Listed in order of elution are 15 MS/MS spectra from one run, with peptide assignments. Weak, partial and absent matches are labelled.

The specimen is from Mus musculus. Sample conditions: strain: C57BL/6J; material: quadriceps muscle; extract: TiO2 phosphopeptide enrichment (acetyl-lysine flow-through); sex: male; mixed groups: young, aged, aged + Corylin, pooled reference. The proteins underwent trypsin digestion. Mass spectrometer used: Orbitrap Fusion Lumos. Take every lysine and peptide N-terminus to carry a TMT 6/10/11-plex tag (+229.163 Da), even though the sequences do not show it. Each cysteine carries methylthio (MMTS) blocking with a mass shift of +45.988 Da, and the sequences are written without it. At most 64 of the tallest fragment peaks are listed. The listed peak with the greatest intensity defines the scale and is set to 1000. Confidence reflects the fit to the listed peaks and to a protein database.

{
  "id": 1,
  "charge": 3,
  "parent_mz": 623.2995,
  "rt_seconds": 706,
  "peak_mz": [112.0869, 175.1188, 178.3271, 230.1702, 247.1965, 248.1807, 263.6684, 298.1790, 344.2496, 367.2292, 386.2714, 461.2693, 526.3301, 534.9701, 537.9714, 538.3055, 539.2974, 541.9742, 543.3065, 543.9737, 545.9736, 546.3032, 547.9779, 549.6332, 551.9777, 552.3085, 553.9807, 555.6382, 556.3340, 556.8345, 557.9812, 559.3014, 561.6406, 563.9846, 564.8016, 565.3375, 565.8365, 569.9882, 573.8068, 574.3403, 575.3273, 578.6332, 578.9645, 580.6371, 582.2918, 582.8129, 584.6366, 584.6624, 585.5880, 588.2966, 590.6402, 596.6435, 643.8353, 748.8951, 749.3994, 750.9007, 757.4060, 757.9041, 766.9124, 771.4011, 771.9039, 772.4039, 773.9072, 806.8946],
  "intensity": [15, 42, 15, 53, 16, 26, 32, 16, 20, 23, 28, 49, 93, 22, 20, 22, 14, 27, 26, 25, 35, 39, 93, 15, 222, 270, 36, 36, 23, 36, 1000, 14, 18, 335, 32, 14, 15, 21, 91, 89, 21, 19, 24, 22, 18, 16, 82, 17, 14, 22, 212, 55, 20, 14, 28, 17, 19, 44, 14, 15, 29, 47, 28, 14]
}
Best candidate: RAS[+79.9663]CSSSTGGSKR [0.45]; alternatively RASCSS[+79.9663]STGGSKR [0.20]; alternatively RASCS[+79.9663]SSTGGSKR [0.15]; alternatively none of these [0.20]
The peaks do not settle the modification site.
Taxon: Mus musculus
Identified fragments under the best match:
y1 +R 175.1188
y5^2 367.2292
y7^2 +ST 461.2693
b1 +R 386.2714
y9-H2O^2 539.2974
b3-H3PO4 526.3301
b3-H3PO4^2 263.6684
p-H3PO4^3 590.6402
immonium R-NH3 112.0869
cleaved tag 230.1702

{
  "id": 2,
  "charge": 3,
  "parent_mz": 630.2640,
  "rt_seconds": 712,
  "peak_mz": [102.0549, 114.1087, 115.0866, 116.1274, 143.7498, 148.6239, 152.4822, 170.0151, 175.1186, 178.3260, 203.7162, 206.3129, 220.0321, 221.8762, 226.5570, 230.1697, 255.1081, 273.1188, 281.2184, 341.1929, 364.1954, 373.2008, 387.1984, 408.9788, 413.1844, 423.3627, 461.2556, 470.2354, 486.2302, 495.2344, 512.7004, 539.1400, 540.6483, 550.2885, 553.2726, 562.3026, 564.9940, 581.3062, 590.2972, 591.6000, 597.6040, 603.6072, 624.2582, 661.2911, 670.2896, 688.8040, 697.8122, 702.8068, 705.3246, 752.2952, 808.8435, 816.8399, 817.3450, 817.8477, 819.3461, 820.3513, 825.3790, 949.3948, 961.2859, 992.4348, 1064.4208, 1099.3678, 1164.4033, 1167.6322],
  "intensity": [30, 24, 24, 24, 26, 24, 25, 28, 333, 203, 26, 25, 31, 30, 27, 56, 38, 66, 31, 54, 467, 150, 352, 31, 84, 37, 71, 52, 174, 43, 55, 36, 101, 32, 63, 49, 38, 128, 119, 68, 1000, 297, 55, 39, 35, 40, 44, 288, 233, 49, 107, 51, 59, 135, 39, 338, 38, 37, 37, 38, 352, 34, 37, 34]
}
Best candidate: GSSEDDEDTRT[+79.9663]PDR [0.99]
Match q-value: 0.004
Taxon: Mus musculus
Stretches of unproven order: G1-S3, T9-R10, P12-D13
Identified fragments:
y1 +R 175.1186
y3 +PD 387.1984
y6^2 +TRT[+79.9663] 413.1844
b3 +GSS 461.2556
b4 +E 590.2972
b5 +D 705.3246
b6 +D 820.3513
b7 +E 949.3948
b8 +D 1064.4208
b10^2 +TR 661.2911
y2-NH3 273.1188
y4-H3PO4 470.2354
y6-H3PO4^2 364.1954
y8-H3PO4^2 486.2302
b11-H3PO4^2 702.8068
b13-H3PO4^2 808.8435
a4 562.3026
p-H3PO4^3 597.6040
p-H2O^3 624.2582
immonium E 102.0549
cleaved tag 230.1697

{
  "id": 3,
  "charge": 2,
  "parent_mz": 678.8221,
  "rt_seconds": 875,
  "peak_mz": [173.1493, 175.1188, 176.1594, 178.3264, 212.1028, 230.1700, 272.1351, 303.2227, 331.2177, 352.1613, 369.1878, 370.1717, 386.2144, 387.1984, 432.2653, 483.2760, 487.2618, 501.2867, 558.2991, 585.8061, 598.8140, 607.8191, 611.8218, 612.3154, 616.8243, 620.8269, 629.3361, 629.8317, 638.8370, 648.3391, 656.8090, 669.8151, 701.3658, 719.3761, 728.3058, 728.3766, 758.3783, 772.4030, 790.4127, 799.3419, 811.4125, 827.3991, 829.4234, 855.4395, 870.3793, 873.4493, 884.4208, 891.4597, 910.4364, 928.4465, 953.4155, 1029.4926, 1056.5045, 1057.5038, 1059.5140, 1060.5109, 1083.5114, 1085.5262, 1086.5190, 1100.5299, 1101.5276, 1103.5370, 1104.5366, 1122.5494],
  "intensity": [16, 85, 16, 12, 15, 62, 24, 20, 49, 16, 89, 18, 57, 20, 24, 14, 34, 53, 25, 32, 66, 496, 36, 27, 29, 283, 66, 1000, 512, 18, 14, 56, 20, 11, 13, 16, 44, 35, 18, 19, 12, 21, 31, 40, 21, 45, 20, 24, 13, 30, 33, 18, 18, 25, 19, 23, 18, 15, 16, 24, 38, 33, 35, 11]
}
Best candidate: TTS[+79.9663]EAATPNR [0.98]
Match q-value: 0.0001
Taxon: Mus musculus
Stretches of unproven order: P8-N9
Identified fragments:
y1 +R 175.1188
y3 +PN 386.2144
y4 +T 487.2618
y5 +A 558.2991
y6 +A 629.3361
y7 +E 758.3783
b1 +T 331.2177
b2 +T 432.2653
b4 +S[+79.9663]E 728.3058
b5 +A 799.3419
b6 +A 870.3793
y2-NH3 272.1351
y3-NH3 369.1878
y6-NH3 612.3154
y8-H3PO4 827.3991
y9-H3PO4 928.4465
b3-H3PO4 501.2867
b5-H3PO4 701.3658
b6-H3PO4 772.4030
b7-H3PO4 873.4493
b7-H2O 953.4155
a1 303.2227
p-H3PO4^2 629.8317
p-H2O^2 669.8151
internal PN 212.1028
cleaved tag 230.1700

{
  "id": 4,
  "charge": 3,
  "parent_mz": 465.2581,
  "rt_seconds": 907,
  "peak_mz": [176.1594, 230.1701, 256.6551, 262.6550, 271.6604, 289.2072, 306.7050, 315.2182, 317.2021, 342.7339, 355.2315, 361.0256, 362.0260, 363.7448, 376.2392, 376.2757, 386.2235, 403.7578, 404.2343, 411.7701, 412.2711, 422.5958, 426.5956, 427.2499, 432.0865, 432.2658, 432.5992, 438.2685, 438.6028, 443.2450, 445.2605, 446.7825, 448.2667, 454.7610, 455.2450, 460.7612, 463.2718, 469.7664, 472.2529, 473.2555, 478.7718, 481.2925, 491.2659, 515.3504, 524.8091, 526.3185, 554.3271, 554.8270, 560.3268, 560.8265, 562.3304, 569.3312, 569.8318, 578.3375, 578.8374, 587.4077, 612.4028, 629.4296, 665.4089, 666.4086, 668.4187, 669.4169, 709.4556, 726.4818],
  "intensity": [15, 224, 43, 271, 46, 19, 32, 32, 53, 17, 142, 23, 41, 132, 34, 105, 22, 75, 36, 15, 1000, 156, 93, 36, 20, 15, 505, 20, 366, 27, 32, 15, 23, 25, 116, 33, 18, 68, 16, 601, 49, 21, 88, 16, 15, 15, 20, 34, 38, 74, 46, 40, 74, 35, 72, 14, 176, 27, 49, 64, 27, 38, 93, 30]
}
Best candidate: SSS[+79.9663]PPPRK [0.99]
Taxon: Mus musculus
Stretches of unproven order: P6-R7
Identified fragments:
y1 +K 376.2757
y3 +PR 629.4296
y3^2 315.2182
y4 +P 726.4818
y4^2 363.7448
y5^2 +P 412.2711
b1 +S 317.2021
b2 +S 404.2343
y2-NH3 515.3504
y3-NH3 612.4028
y3-NH3^2 306.7050
y4-NH3 709.4556
y4-NH3^2 355.2315
y5-NH3^2 403.7578
y6-H3PO4^2 446.7825
b2-H2O 386.2235
b3-H3PO4 473.2555
b7-H3PO4^2 460.7612
a1 289.2072
a2 376.2392
p-H3PO4^3 432.5992
internal PPPR 448.2667
cleaved tag 230.1701

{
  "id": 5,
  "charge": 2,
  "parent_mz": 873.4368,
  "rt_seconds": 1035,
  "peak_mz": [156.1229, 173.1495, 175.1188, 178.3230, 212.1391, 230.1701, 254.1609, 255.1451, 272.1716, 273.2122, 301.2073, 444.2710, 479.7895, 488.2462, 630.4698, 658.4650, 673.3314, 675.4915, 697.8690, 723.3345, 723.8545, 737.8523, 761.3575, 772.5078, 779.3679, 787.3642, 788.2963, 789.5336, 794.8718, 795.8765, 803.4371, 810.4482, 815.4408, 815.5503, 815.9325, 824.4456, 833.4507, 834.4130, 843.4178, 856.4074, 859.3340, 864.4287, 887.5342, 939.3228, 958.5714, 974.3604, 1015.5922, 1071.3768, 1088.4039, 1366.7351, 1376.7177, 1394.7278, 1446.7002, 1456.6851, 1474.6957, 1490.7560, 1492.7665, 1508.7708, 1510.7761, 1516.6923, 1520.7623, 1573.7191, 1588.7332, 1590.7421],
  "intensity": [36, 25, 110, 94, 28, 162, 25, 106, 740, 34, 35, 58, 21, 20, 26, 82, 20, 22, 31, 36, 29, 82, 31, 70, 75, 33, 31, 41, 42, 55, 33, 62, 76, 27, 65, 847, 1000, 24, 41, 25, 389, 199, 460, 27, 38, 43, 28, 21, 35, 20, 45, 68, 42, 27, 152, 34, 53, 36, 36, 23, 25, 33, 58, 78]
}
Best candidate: AKNDAGY[+79.9663]SEPR [0.99]
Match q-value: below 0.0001
Taxon: Mus musculus
Stretches of unproven order: none
Identified fragments:
y1 +R 175.1188
y2 +P 272.1716
y4 +SE 488.2462
y6 +GY[+79.9663] 788.2963
y7 +A 859.3340
y8 +D 974.3604
y9 +N 1088.4039
y10^2 +K 723.3345
b1 +A 301.2073
b2 +K 658.4650
b3 +N 772.5078
b4 +D 887.5342
b5 +A 958.5714
b5^2 479.7895
b6 +G 1015.5922
b8^2 +Y[+79.9663]S 673.3314
b9 +E 1474.6957
b9^2 737.8523
y2-H2O 254.1609
y2-NH3 255.1451
y9-NH3 1071.3768
b9-H2O 1456.6851
a1 273.2122
a2 630.4698
a9 1446.7002
p-H3PO4^2 824.4456
p-H2O^2 864.4287
cleaved tag 230.1701

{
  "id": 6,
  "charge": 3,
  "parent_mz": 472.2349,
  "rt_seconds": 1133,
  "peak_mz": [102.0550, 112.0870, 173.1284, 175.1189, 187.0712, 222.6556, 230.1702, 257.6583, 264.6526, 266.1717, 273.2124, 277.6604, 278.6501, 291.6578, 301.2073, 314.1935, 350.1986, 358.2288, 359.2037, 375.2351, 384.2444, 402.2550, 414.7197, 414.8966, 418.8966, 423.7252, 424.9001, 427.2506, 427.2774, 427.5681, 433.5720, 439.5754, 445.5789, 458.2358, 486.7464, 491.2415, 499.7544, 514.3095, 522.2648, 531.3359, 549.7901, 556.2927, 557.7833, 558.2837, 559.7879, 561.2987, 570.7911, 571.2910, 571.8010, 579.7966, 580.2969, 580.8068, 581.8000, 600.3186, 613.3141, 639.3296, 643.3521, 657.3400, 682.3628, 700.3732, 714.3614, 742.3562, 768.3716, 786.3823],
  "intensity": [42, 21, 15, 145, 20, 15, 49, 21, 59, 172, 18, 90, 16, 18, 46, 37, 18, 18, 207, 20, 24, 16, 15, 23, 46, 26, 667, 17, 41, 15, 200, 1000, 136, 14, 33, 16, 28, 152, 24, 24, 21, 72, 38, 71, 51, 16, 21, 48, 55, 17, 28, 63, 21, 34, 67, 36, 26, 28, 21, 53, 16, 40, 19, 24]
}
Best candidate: ATS[+79.9663]EGESLRR [0.98]
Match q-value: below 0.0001
Taxon: Mus musculus
Stretches of unproven order: G5-E6, L8-R9
Identified fragments:
y1 +R 175.1189
y3^2 +LR 222.6556
y4 +S 531.3359
y4^2 266.1717
y6^2 +GE 359.2037
y7^2 +E 423.7252
b1 +A 301.2073
b2 +T 402.2550
y2-NH3 314.1935
y3-NH3 427.2774
y4-NH3 514.3095
y4-NH3^2 257.6583
y5-NH3 643.3521
y6-NH3 700.3732
y6-H2O^2 350.1986
y7-H2O^2 414.7197
y8-H3PO4^2 458.2358
b2-H2O 384.2444
b4-H3PO4 600.3186
b5-H3PO4 657.3400
b6-H3PO4 786.3823
b9-H3PO4^2 571.8010
a1 273.2124
p-H3PO4^3 439.5754
internal EG 187.0712
immonium E 102.0550
immonium R-NH3 112.0870
cleaved tag 230.1702

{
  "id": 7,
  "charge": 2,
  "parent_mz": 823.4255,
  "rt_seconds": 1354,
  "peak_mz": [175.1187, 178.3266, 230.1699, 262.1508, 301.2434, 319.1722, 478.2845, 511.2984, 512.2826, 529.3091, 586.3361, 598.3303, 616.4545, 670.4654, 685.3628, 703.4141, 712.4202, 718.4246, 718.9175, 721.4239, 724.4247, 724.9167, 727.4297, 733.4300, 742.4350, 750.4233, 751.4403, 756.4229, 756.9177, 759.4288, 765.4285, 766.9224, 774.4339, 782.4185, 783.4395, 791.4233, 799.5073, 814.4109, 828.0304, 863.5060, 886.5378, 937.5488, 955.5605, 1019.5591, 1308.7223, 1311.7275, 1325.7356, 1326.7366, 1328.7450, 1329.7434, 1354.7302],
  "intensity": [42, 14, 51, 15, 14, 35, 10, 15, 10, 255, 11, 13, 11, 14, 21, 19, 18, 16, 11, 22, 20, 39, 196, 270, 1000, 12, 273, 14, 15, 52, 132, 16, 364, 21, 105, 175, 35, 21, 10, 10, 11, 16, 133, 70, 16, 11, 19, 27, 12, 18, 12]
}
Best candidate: M[+15.9949]KESS[+79.9663]PLGSR [0.98]
Taxon: Mus musculus
Stretches of unproven order: M1-E3, S4-S5, P6-L7
Identified fragments:
y1 +R 175.1187
y2 +S 262.1508
y3 +G 319.1722
y5 +PL 529.3091
b3 +M[+15.9949]KE 863.5060
y5-H2O 511.2984
y5-NH3 512.2826
y6-H3PO4 598.3303
y7-H3PO4 685.3628
y9-H3PO4^2 586.3361
b2-CH4SO 670.4654
b3-CH4SO 799.5073
b4-CH4SO 886.5378
b5-H3PO4 1019.5591
p-H3PO4^2 774.4339
p-CH4SO^2 791.4233
p-H2O^2 814.4109
cleaved tag 230.1699

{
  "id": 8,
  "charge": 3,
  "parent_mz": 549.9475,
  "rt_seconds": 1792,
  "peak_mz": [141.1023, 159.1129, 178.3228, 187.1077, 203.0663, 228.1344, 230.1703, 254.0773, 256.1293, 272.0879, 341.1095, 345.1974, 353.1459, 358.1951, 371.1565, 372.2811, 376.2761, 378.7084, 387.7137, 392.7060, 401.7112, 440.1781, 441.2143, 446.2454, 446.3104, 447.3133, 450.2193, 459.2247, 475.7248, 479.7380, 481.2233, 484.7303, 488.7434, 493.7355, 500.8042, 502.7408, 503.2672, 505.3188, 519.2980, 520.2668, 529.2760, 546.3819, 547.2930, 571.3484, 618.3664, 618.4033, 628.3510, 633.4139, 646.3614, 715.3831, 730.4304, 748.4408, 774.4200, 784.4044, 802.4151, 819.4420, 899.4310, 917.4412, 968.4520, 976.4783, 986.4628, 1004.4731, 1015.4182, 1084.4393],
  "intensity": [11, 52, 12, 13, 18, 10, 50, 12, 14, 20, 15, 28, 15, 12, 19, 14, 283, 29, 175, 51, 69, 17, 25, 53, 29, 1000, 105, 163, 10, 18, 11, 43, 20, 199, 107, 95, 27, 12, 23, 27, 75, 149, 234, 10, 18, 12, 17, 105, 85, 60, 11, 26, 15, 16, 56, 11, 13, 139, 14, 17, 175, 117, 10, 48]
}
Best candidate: DTTVS[+79.9663]SDSVAK [0.90]; alternatively DTTVSS[+79.9663]DSVAK [0.05]
The peaks do not settle the modification site.
Taxon: Mus musculus
Stretches of unproven order: S5-S6
Identified fragments under the best match:
y1 +K 376.2761
y2 +A 447.3133
y3 +V 546.3819
y4 +S 633.4139
y5 +D 748.4408
b1 +D 345.1974
b2 +T 446.2454
b3 +T 547.2930
b4 +V 646.3614
b7 +S[+79.9663]SD 1015.4182
y5-H2O 730.4304
b4-H2O 628.3510
b5-H3PO4 715.3831
b6-H3PO4 802.4151
b7-H3PO4 917.4412
b8-H3PO4 1004.4731
b8-H2O 1084.4393
a3 519.2980
a4 618.3664
internal SV-CO 159.1129
internal SV 187.1077
internal SD 203.0663
cleaved tag 230.1703

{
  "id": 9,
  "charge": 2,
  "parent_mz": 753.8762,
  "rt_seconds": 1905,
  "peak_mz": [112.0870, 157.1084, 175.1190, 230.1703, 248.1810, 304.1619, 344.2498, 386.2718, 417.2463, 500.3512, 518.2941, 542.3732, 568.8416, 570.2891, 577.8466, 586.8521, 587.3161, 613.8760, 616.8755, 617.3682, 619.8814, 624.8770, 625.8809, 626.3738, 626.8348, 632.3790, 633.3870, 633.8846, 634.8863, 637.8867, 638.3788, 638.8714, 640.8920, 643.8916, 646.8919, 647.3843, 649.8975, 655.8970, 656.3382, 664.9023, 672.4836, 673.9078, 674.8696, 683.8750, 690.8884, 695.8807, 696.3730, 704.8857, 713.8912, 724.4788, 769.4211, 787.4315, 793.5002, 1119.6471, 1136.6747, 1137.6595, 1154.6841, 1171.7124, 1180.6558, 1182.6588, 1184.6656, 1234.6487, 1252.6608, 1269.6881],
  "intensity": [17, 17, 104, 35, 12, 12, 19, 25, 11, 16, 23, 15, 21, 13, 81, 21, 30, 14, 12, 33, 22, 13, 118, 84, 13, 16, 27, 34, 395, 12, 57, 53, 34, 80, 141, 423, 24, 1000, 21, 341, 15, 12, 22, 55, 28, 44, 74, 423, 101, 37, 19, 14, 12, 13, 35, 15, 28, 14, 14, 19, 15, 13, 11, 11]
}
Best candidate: RRLS[+79.9663]S[+79.9663]TLER [0.95]
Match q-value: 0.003
Taxon: Mus musculus
Stretches of unproven order: L3-S5
Identified fragments:
y1 +R 175.1190
y2 +E 304.1619
y3 +L 417.2463
y4 +T 518.2941
b1 +R 386.2718
b2 +R 542.3732
y1-H2O 157.1084
y5-H3PO4 587.3161
b4-H3PO4 724.4788
b8-H3PO4 1234.6487
p-H3PO4^2 704.8857
immonium R-NH3 112.0870
cleaved tag 230.1703

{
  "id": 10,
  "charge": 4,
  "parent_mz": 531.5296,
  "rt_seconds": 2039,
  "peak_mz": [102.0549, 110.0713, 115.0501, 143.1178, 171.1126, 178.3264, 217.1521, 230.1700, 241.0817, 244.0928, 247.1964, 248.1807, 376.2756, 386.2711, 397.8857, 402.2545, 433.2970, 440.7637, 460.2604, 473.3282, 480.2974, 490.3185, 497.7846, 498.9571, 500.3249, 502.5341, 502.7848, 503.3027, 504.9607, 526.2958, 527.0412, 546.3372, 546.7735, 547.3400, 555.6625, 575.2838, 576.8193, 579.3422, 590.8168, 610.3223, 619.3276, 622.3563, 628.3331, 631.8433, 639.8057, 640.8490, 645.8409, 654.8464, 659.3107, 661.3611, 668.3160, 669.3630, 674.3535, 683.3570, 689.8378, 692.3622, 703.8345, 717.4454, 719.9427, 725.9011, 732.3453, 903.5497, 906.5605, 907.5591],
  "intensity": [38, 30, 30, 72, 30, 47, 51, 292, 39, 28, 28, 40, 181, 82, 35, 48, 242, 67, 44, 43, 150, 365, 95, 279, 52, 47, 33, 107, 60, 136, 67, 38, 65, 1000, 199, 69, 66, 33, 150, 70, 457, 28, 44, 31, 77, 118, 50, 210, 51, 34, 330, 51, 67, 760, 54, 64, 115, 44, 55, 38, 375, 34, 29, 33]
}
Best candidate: RPITGGS[+79.9663]GGGEGAGLGGGK [0.80]; alternatively RPIT[+79.9663]GGSGGGEGAGLGGGK [0.20]
The peaks do not settle the modification site.
Taxon: Mus musculus
Identified fragments under the best match:
y1 +K 376.2756
y2 +G 433.2970
y2^2 217.1521
y3 +G 490.3185
y4 +G 547.3400
y6 +GL 717.4454
b1 +R 386.2711
b9^2 546.7735
b10^2 +G 575.2838
b11^2 +E 639.8057
b12^2 +G 668.3160
b13^2 +A 703.8345
b14^2 +G 732.3453
b7-H3PO4^2 440.7637
b9-H3PO4^2 497.7846
b10-H3PO4^2 526.2958
b11-H3PO4^2 590.8168
b12-H3PO4^2 619.3276
b12-H2O^2 659.3107
b13-H3PO4^2 654.8464
b14-H3PO4^2 683.3570
internal GG 115.0501
internal GL-CO 143.1178
internal GL 171.1126
internal GGE 244.0928
immonium E 102.0549
cleaved tag 230.1700

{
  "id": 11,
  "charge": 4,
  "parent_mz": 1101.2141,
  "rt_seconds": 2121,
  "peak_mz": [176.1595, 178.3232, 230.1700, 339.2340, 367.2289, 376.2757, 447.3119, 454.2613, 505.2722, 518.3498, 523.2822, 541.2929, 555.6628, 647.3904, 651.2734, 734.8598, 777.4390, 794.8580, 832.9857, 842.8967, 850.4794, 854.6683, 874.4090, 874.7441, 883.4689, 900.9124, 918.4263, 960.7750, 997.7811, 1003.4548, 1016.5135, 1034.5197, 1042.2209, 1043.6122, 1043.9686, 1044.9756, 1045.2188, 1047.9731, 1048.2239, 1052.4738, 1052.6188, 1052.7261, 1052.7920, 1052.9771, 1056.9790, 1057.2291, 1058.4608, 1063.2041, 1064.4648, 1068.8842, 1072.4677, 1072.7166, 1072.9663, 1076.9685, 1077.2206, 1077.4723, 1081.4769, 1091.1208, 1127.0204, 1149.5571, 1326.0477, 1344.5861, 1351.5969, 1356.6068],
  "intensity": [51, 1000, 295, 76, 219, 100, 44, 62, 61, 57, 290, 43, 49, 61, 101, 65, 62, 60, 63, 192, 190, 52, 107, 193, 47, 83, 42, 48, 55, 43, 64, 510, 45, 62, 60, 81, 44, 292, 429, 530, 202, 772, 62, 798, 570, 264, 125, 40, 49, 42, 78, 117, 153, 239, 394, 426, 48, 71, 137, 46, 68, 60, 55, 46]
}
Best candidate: HSS[+79.9663]PHQS[+79.9663]EDEEEPRDGPLGEDSERYDEEEEAAK [0.85]; alternatively none of these [0.15]
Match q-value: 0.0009
Taxon: Mus musculus
Stretches of unproven order: S3-D9, P13-D15, G16-D21, S22-E23, R24-Y25
Identified fragments:
y1 +K 376.2757
y2 +A 447.3119
y3 +A 518.3498
y4 +E 647.3904
y7 +EEE 1034.5197
y8 +D 1149.5571
y10^2 +RY 734.8598
y12^2 +SE 842.8967
y18^2 1127.0204
y21^3 +PRD 874.4090
y24^3 +EEE 1003.4548
b1 +H 367.2289
b2 +S 454.2613
y7-H2O 1016.5135
b3-H3PO4 523.2822
a1 339.2340
cleaved tag 230.1700
y21^3+i 874.7441

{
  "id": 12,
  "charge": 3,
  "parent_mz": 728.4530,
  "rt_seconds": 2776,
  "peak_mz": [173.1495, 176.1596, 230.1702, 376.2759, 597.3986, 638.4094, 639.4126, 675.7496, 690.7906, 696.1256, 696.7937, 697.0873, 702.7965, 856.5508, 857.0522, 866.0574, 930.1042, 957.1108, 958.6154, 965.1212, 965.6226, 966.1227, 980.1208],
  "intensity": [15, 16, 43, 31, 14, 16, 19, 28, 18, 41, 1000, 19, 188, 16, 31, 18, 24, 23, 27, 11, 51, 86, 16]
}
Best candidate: S[+79.9663]KGGVVGIKVDK [0.60]; alternatively none of these [0.40]
Identified fragments:
y1 +K 376.2759
cleaved tag 230.1702

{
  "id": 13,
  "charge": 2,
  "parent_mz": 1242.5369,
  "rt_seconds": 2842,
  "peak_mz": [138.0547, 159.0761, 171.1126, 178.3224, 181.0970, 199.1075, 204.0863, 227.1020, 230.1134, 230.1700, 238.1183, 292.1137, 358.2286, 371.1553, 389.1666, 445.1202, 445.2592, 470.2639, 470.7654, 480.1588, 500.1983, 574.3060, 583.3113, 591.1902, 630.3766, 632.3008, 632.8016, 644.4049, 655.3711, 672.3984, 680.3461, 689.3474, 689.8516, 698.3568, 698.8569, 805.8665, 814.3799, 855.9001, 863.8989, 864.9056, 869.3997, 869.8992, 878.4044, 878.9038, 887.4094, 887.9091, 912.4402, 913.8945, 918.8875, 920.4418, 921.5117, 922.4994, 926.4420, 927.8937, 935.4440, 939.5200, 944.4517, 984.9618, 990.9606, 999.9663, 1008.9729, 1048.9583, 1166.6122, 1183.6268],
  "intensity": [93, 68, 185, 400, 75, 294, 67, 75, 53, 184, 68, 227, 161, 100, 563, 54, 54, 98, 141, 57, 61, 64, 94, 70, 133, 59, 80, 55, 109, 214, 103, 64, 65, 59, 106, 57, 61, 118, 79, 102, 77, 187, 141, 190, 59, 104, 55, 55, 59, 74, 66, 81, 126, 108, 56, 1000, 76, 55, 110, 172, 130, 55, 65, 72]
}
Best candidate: QSARPST[+79.9663]PEPDCTQLEPTGD [0.65]; alternatively QSARPS[+79.9663]TPEPDCTQLEPTGD [0.15]; alternatively QSARPSTPEPDCT[+79.9663]QLEPTGD [0.05]
The peaks do not settle the modification site.
Taxon: Mus musculus
Identified fragments under the best match:
y3 +TGD 292.1137
y4 +P 389.1666
b1 +Q 358.2286
b2 +S 445.2592
b4 +AR 672.3984
y4-H2O 371.1553
y5-H2O 500.1983
b4-NH3 655.3711
b7-H3PO4 939.5200
b11-H3PO4^2 689.3474
b13-H3PO4^2 814.3799
b14-H3PO4^2 878.4044
a4 644.4049
internal PDCTQ 591.1902
cleaved tag 230.1700
b11-H3PO4^2+i 689.8516
b14-H3PO4^2+i 878.9038

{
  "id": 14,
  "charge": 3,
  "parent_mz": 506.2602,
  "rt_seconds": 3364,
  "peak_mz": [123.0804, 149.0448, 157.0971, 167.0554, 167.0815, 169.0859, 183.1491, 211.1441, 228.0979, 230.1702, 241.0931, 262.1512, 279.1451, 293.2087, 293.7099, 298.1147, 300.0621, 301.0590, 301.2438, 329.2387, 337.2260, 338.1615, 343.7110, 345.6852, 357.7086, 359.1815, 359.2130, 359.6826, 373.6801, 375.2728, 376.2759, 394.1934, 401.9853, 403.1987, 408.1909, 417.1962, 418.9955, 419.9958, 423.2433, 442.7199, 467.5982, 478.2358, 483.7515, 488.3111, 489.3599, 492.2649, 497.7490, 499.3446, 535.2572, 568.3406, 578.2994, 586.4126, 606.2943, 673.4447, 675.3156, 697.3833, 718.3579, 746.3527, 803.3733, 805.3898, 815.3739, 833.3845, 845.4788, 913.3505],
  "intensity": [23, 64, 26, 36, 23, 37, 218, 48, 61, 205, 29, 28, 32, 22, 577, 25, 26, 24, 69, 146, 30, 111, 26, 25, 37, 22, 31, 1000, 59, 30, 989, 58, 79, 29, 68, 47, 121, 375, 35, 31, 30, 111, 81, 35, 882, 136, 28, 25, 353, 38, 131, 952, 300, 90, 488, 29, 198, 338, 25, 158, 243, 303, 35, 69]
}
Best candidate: VCGAS[+79.9663]ASPLK [0.99]
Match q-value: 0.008
Taxon: Mus musculus
Stretches of unproven order: S5-A6
Identified fragments:
y1 +K 376.2759
y2 +L 489.3599
y3 +P 586.4126
y3^2 293.7099
y4 +S 673.4447
y4^2 337.2260
b1 +V 329.2387
b2 +C 478.2358
b3 +G 535.2572
b4 +A 606.2943
b5-H3PO4 675.3156
b6-H3PO4 746.3527
b7-H3PO4 833.3845
b7-H2O 913.3505
a1 301.2438
a4 578.2994
internal PL-CO 183.1491
internal PL 211.1441
cleaved tag 230.1702

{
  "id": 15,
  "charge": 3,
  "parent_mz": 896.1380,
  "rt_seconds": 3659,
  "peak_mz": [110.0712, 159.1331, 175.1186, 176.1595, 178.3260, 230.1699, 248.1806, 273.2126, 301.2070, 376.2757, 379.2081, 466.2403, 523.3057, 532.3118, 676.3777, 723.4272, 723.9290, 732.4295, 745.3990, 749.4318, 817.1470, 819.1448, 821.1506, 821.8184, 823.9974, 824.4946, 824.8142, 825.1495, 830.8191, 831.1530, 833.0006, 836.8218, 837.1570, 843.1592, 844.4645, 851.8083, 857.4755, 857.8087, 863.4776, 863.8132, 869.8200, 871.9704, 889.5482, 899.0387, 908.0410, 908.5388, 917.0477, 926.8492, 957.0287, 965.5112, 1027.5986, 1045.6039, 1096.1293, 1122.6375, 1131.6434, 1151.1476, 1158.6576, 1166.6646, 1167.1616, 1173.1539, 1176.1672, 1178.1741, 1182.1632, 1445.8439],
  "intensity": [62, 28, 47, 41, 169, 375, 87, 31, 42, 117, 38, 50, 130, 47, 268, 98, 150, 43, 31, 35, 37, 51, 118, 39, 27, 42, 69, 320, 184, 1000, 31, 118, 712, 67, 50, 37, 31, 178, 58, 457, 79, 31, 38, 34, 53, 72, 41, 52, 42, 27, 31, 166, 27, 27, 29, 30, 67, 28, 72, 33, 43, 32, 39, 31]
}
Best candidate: ASSGKSS[+79.9663]PFKVS[+79.9663]PLSFGR [0.90]; alternatively ASSGKS[+79.9663]SPFKVS[+79.9663]PLSFGR [0.05]
The peaks do not settle the modification site.
Taxon: Mus musculus
Stretches of unproven order: S2-K5, S6-S12, P13-L14, F16-G17
Identified fragments under the best match:
y1 +R 175.1186
y3 +FG 379.2081
y4 +S 466.2403
y6 +PL 676.3777
b1 +A 301.2070
b5 889.5482
y7-H3PO4 745.3990
y8-H3PO4 844.4645
y11-H3PO4 1445.8439
y11-H3PO4^2 723.4272
b7-H3PO4 1045.6039
b7-H3PO4^2 523.3057
b10-H3PO4^2 823.9974
b12-H3PO4^2 957.0287
a1 273.2126
p-H3PO4^3 863.4776
cleaved tag 230.1699
y11-H3PO4^2+i 723.9290
b10-H3PO4^2+i 824.4946